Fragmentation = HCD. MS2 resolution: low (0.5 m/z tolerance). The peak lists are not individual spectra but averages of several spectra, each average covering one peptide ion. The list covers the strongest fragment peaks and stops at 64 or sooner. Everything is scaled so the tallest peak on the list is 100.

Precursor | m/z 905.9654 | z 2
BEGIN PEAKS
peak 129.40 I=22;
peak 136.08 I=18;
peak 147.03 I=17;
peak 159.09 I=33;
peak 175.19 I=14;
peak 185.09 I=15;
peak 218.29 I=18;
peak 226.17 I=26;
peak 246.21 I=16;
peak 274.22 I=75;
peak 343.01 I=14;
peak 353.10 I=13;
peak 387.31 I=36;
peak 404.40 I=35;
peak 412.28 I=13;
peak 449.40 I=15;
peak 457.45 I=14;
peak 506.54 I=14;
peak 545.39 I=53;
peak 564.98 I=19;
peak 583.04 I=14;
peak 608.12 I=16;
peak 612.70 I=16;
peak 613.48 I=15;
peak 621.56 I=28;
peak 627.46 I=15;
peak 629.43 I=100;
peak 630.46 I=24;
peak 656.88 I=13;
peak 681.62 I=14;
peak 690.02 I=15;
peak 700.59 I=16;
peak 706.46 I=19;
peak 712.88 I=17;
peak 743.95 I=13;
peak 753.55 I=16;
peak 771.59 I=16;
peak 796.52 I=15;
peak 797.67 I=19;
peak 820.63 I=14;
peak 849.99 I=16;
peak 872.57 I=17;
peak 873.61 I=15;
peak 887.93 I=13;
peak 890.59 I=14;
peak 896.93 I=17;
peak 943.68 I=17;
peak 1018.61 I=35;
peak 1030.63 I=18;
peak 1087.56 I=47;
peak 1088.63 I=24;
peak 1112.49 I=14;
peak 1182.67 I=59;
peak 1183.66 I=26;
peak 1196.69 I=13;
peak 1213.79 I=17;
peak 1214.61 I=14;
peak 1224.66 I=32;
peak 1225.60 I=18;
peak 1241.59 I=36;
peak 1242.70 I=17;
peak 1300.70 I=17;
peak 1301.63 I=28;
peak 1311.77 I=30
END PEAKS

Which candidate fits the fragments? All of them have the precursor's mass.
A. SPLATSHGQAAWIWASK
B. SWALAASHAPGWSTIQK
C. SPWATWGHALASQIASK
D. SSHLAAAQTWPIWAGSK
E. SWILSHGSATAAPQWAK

Select E (SWILSHGSATAAPQWAK).

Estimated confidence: 99%
Explained peaks:
ion	m/z
imm W	159.09
y2	218.29
a2	246.21
b2	274.22
b3	387.31
y3	404.40
y5	629.43
y5 iso1	630.46
y6	700.59
b6-H2O	706.46
y14^2+	712.88
a7 or y7-H2O	753.55
y7	771.59
b15^2+	797.67
y8	872.57
p-H2O^2+	896.93
y9	943.68
y10	1030.63
y11	1087.56
y11 iso1	1088.63
b12	1182.67
b12 iso1	1183.66
y12	1224.66
y12 iso1	1225.60
y13	1311.77